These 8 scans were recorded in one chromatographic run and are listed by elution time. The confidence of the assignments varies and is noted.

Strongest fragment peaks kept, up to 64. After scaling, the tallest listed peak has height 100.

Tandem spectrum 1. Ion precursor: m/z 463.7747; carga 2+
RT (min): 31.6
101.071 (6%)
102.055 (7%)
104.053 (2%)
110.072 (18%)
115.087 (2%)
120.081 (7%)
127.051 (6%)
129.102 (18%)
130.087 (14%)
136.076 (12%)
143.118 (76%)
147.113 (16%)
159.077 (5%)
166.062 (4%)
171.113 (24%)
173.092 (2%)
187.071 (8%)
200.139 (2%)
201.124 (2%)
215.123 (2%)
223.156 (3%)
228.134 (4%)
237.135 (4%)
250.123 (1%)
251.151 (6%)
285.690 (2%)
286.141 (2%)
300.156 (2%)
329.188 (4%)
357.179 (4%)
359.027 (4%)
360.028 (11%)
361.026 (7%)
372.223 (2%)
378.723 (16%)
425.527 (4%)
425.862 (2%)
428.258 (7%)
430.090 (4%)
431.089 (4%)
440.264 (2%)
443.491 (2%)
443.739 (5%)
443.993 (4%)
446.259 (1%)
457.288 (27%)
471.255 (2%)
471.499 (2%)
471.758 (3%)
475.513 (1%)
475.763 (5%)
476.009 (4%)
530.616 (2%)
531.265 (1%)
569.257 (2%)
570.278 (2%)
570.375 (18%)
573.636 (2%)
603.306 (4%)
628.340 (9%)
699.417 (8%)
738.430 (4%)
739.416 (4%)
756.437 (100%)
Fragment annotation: 102.055: immonium E | 129.102: y1-H2O | 130.087: y1-NH3 | 143.118: a2 | 147.113: y1 | 159.077: GE-CO internal | 171.113: b2 | 187.071: GE internal | 200.139: a3 | 228.134: b3 | 285.690: y5(2+) | 286.141: VGE internal | 300.156: GEL internal | 357.179: b4 | 378.723: y7(2+) | 428.258: y8(2+) | 440.264: y4-NH3 | 457.288: y4 | 570.375: y5 | 699.417: y6 | 738.430: y7-H2O | 739.416: y7-NH3 | 756.437: y7
Best hit: AVGELPRGK
P(correct): 99%
Neutral mass: 925.535 Da | Cleavage: one end was not made by the enzyme | Residues whose order the peaks leave open: P6-G8

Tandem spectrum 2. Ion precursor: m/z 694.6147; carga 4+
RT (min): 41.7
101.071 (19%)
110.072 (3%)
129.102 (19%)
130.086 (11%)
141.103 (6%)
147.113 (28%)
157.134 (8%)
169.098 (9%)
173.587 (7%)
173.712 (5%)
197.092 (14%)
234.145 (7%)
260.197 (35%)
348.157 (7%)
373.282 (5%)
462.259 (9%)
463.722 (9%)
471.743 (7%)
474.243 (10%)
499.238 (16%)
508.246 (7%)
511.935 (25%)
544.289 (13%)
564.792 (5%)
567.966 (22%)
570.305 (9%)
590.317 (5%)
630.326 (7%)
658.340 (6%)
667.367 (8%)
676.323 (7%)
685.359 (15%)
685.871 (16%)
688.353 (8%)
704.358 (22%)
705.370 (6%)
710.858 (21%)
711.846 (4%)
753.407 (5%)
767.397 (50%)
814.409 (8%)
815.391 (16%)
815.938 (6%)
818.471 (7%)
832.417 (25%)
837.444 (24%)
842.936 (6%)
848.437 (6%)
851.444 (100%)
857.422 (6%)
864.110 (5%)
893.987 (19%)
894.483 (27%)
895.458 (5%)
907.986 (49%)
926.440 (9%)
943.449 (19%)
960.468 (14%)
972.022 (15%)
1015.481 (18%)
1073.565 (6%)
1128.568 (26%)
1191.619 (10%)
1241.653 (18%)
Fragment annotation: 101.071: immonium Q | 110.072: immonium H | 129.102: y1-H2O | 130.086: y1-NH3 | 141.103: PA-CO internal | 147.113: y1 | 157.134: a2 | 169.098: PA internal | 260.197: y2 | 462.259: y4 | 471.743: y8-H2O(2+) | 474.243: b13(3+) | 511.935: b14(3+) | 544.289: b15(3+) | 567.966: b16(3+) | 590.317: y5 | 704.358: y6 | 710.858: b13(2+) | 767.397: b14(2+) | 814.409: y7-H2O | 815.391: y7-NH3 | 832.417: y7 | 842.936: b16-NH3(2+) | 851.444: b16(2+) | 864.110: y23(3+) | 907.986: b17(2+) | 943.449: y8-NH3 | 960.468: y8 | 972.022: b18(2+) | 1073.565: y9 | 1191.619: b22-H2O(2+) | 1241.653: y11
Best hit: ALERHQGGASRQELPALQQNQSDLK with an M+1 precursor
P(correct): 99%
Neutral mass: 2774.430 Da (M+1 peak) | Residues whose order the peaks leave open: A1-L2, E3-E13, S22-D23

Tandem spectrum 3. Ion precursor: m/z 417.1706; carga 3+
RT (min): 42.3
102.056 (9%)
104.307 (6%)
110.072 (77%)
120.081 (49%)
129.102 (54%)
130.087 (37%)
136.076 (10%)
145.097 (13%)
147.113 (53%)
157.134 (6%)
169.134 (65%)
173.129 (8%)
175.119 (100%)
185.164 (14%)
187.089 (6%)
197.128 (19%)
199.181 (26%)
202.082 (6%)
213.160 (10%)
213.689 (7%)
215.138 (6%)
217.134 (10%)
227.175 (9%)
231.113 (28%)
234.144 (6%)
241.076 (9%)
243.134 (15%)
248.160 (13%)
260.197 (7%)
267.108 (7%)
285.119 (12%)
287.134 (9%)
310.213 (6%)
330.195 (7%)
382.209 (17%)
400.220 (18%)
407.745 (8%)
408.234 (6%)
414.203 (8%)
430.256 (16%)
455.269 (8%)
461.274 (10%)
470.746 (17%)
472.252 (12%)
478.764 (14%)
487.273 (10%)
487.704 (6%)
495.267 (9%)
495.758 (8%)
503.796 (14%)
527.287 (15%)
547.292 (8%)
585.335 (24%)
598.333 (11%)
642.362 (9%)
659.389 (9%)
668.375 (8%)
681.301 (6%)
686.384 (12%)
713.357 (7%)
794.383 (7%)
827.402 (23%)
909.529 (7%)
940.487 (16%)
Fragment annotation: 102.056: immonium E | 110.072: immonium H | 120.081: immonium F | 145.097: a2 | 267.108: y2-H2O | 285.119: y2 | 487.704: y7(2+)
Best hit: TACHEFFEHE
P(correct): 40%
Lower-ranked matches: another sequence or form [60%]
Neutral mass: 1248.490 Da

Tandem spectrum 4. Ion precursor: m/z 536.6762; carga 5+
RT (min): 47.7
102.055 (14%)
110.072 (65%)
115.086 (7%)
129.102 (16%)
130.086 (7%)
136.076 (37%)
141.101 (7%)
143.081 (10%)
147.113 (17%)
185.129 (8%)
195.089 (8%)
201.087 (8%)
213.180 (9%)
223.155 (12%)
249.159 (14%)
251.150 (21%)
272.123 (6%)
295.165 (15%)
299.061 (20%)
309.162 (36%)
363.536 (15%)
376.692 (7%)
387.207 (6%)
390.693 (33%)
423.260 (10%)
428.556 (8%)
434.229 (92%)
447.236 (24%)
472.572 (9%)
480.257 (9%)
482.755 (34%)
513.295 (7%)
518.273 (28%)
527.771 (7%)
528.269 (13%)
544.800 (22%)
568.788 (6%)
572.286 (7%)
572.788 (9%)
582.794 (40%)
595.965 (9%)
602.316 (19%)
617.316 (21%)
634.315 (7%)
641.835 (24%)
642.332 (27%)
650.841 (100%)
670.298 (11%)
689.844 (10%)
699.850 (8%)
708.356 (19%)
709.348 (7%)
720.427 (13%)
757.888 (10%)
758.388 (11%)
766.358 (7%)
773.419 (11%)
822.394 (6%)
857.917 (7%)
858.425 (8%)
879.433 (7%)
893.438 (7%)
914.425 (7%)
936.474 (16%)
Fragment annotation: 102.055: immonium E | 110.072: immonium H | 115.086: AA-CO internal | 136.076: immonium Y | 143.081: AA internal | 185.129: LA internal | 195.089: GH internal | 201.087: AE internal | 223.155: a2 | 251.150: b2 | 272.123: AAE internal | 309.162: b6(2+) | 363.536: y9(3+) | 390.693: b7(2+) | 423.260: y7(2+) | 434.229: y11(3+) | 447.236: b8(2+) | 472.572: y12(3+) | 480.257: b5 | 482.755: b9(2+) | 518.273: b10(2+) | 544.800: y9(2+) | 572.286: y15(3+) | 582.794: b11(2+) | 595.965: y16(3+) | 602.316: y10(2+) | 617.316: b6 | 641.835: y11-H2O(2+) | 642.332: y11-NH3(2+) | 650.841: y11(2+) | 689.844: b13(2+) | 708.356: y12(2+) | 757.888: y13(2+) | 758.388: y13(2+) M+1 | 893.438: y16(2+)
Best hit: HLATGHYLAAEVDPDQDASRSRLR with an M+1 precursor
P(correct): 99%
Neutral mass: 2678.345 Da (M+1 peak) | Residues whose order the peaks leave open: H1-L2, A3-G5, Q16-D17, A18-R24

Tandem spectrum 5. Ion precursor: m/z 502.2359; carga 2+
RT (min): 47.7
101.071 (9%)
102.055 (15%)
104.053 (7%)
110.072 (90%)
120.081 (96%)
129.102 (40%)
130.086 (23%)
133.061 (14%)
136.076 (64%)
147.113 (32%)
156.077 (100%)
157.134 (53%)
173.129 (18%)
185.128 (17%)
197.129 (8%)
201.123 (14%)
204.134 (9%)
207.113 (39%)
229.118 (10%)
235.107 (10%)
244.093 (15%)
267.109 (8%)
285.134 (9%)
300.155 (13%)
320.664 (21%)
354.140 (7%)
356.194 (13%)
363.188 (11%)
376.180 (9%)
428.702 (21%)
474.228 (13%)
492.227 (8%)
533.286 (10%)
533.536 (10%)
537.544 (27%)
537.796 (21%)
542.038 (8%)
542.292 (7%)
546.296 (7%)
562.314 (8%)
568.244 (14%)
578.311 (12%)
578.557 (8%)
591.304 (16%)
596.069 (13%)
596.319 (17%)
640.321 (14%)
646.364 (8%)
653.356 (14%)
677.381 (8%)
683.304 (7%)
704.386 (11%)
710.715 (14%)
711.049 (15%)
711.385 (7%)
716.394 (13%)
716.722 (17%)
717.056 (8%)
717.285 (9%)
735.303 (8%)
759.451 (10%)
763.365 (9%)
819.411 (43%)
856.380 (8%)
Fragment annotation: 102.055: immonium E | 110.072: immonium H | 120.081: immonium F | 156.077: y1 | 207.113: a2 | 235.107: b2 | 320.664: y5(2+) | 354.140: SEH internal | 356.194: y3 | 376.180: y6-H2O(2+) | 428.702: y7(2+) | 640.321: y5 | 735.303: b6
Best hit: FSEHFSIH
P(correct): 98%
Neutral mass: 1002.457 Da | Cleavage: one end was not made by the enzyme | Residues whose order the peaks leave open: H4-F5

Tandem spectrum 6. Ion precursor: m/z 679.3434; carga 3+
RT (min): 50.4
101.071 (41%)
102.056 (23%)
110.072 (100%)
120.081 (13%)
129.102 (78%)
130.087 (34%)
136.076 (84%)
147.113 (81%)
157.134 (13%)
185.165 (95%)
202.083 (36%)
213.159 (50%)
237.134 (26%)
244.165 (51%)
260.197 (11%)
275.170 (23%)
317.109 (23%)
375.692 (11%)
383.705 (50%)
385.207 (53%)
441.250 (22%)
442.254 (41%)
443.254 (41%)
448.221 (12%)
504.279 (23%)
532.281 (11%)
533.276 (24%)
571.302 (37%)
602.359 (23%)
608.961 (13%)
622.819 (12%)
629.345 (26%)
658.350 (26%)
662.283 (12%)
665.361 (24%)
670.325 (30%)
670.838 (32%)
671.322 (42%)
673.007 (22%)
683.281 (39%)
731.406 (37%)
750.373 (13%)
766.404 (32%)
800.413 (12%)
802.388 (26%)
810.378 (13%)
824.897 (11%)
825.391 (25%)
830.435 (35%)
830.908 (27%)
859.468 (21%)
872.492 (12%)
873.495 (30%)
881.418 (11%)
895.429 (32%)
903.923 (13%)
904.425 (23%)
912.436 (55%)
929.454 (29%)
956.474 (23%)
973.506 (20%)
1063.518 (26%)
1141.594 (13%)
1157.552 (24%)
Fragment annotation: 101.071: immonium Q | 102.056: immonium E | 110.072: immonium H | 129.102: y1-H2O | 130.087: y1-NH3 | 136.076: immonium Y | 147.113: y1 | 185.165: a2 | 213.159: b2 | 448.221: b8(2+) | 571.302: y10(2+) | 602.359: y5 | 731.406: y6 | 802.388: y14(2+) | 830.908: y15(2+) | 859.468: y7 | 895.429: b8 | 903.923: y16-NH3(2+) | 904.425: y16-NH3(2+) M+1 | 912.436: y16(2+) | 956.474: y8-NH3 | 973.506: y8 | 1063.518: b10 | 1141.594: y10
Best hit: IVYGHLD(-18.01)DPANQEIERGK
P(correct): 45%
Lower-ranked matches: IVYGHLDD(-18.01)PANQEIERGK [45%]; another sequence or form [10%]
Too few site-determining ions to place the modification firmly.
Neutral mass: 2035.008 Da

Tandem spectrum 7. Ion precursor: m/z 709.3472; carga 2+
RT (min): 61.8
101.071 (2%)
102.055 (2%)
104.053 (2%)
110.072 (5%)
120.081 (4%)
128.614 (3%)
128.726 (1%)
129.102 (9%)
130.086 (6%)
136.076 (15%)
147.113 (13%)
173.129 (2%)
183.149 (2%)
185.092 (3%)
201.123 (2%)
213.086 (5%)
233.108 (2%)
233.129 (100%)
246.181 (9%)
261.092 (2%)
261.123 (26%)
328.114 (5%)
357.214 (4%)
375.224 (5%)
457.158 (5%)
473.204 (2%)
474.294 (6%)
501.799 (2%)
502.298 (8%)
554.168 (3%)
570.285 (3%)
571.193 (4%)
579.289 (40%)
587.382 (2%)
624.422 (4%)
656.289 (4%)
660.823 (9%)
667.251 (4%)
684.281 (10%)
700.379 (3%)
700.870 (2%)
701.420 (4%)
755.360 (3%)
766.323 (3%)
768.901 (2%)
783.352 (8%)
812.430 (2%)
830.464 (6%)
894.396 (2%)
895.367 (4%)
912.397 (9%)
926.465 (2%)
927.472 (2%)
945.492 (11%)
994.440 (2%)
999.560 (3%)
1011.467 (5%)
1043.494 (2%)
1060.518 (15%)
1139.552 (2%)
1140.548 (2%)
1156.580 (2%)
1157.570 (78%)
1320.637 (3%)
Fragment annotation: 102.055: immonium E | 129.102: y1-H2O | 130.086: y1-NH3 | 136.076: immonium Y | 147.113: y1 | 185.092: PD-CO internal | 213.086: PD internal | 233.129: a2 | 246.181: y2 | 261.123: b2 | 328.114: PDD internal | 357.214: y3-H2O | 375.224: y3 | 457.158: PDDE internal | 473.204: b4 | 474.294: y4 | 570.285: y10-H2O(2+) | 579.289: y10(2+) | 587.382: y5 | 660.823: y11(2+) | 684.281: PDDENL internal | 701.420: y6 | 830.464: y7 | 927.472: y8-H2O | 945.492: y8 | 1043.494: y9-NH3 | 1060.518: y9 | 1139.552: y10-H2O | 1140.548: y10-NH3 | 1157.570: y10 | 1320.637: y11
Best hit: PYPDDENLVEVK
P(correct): 99%
Neutral mass: 1416.680 Da | Residues whose order the peaks leave open: none

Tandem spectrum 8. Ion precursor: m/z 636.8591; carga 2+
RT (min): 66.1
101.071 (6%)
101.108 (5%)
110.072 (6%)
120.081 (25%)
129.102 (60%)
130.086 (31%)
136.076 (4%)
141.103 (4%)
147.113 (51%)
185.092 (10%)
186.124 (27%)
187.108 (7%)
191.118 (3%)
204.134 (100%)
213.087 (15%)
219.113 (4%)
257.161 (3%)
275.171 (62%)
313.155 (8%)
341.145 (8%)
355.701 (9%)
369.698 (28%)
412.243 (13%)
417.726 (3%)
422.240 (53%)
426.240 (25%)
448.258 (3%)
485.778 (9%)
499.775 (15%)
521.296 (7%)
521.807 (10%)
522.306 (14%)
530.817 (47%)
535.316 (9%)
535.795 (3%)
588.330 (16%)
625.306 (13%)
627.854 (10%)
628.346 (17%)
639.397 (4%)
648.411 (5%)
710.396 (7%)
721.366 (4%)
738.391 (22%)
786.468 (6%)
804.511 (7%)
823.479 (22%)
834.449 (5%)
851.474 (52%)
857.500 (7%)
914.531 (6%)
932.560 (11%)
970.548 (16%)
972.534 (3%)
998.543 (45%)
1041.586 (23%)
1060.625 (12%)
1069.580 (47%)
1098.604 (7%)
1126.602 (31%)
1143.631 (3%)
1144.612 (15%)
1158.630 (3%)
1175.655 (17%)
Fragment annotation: 101.071: immonium Q | 101.108: immonium K | 120.081: immonium F | 129.102: y1-H2O | 130.086: y1-NH3 | 147.113: y1 | 185.092: a2 | 186.124: y2-H2O | 187.108: y2-NH3 | 191.118: FA-CO internal | 204.134: y2 | 213.087: b2 | 219.113: FA internal | 257.161: y3-H2O | 275.171: y3 | 313.155: b5(2+) | 341.145: b3 | 369.698: b6(2+) | 417.726: b7-NH3(2+) | 422.240: y4 | 426.240: b7(2+) | 499.775: b8(2+) | 522.306: y9-NH3(2+) | 530.817: y9(2+) | 588.330: y10(2+) | 625.306: b5 | 627.854: precursor-H2O(2+) | 628.346: precursor-NH3(2+) | 648.411: y6 | 710.396: a6 | 721.366: b6-NH3 | 738.391: b6 | 804.511: y7 | 823.479: a7 | 834.449: b7-NH3 | 851.474: b7 | 932.560: y8 | 970.548: a8 | 998.543: b8 | 1041.586: a9 | 1060.625: y9 | 1069.580: b9 | 1098.604: a10 | 1126.602: b10 | 1158.630: y10-NH3 | 1175.655: y10
Best hit: PDQQRLIFAGK
P(correct): 99%
Neutral mass: 1271.704 Da | Cleavage: one end was not made by the enzyme | Residues whose order the peaks leave open: none

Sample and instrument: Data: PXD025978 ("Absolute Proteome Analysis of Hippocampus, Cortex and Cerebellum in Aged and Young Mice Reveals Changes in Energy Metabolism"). Sampled organism(s): Mus musculus. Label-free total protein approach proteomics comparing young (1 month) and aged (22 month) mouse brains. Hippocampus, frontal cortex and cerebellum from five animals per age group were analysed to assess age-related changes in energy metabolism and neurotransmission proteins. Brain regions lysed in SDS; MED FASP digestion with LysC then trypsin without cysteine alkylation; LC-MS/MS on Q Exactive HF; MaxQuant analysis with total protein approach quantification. Conditions of this sample: strain: C57BL/10J; extract: SDS lysate, MED FASP LysC and trypsin digest. Proteolytic enzyme: trypsin. Spectra from Q Exactive HF, fragmentation method HCD.